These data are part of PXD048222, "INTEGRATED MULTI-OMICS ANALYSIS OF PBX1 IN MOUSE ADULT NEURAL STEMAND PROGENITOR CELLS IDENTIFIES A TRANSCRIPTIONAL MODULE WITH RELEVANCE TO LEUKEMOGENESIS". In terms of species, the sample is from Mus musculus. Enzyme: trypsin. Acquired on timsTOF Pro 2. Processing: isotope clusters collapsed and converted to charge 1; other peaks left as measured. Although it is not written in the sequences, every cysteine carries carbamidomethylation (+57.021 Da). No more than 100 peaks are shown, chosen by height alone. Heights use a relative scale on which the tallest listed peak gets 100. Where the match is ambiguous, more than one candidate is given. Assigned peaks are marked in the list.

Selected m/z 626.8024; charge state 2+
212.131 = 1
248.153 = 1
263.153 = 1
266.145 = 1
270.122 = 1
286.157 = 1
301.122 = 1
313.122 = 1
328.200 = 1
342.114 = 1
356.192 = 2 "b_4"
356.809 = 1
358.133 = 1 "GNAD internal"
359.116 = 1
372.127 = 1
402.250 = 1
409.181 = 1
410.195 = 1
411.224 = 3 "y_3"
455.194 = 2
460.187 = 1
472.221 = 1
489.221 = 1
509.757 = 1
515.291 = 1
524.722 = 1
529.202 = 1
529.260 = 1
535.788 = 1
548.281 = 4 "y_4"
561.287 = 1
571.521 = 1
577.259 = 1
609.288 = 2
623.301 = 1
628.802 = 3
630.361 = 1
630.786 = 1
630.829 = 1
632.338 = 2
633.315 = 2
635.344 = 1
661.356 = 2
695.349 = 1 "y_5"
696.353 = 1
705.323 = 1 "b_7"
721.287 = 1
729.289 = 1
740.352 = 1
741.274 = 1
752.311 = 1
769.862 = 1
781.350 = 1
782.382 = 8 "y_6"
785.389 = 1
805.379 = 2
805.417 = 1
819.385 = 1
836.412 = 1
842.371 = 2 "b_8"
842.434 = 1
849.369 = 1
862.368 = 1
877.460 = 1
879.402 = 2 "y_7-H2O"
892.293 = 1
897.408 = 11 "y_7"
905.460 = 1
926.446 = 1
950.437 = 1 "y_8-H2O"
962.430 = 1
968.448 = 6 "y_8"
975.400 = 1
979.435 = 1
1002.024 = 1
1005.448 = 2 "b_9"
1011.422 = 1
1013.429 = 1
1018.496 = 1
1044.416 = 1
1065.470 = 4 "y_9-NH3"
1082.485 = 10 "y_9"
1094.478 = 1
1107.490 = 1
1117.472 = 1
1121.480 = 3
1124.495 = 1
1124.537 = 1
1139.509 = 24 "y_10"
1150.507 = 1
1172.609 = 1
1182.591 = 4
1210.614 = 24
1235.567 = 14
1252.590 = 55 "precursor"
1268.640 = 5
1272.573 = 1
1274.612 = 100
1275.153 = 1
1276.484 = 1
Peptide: LGNADSFHYTK
Estimated confidence: near certain
Modified residues: none
Elemental formula: C56H81N15O18
Precursor mass error: +1.5 ppm
Intensity explained: 38%
Backbone bonds with an ion: 9 of 10
Taxon: Mus musculus